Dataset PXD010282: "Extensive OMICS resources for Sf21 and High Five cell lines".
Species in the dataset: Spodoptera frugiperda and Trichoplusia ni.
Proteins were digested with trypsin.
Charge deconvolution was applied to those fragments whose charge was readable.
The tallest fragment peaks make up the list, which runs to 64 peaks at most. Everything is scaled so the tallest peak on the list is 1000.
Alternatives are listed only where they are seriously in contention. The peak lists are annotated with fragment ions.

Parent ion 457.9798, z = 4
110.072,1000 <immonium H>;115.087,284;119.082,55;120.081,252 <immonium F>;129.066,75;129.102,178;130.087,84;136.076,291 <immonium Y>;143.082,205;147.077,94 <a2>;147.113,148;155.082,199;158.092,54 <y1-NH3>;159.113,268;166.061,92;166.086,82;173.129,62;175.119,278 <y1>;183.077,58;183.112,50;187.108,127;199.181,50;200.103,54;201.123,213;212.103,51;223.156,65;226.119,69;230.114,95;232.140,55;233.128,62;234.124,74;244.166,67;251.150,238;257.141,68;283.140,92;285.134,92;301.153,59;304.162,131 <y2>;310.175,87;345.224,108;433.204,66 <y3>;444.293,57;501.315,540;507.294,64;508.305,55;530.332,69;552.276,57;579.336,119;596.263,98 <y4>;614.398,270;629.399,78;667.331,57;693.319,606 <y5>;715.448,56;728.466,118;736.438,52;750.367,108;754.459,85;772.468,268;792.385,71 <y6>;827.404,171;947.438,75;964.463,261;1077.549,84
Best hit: SSLHTQVFHVPYEER (fairly high, 90%)
Mods: none; Explained intensity: 32%; Backbone bonds with an ion: 6 of 14; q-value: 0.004; Precursor neutral mass: 1827.890 Da; Peptide ends: one end was not made by the enzyme; Order taken from the database: S1-H9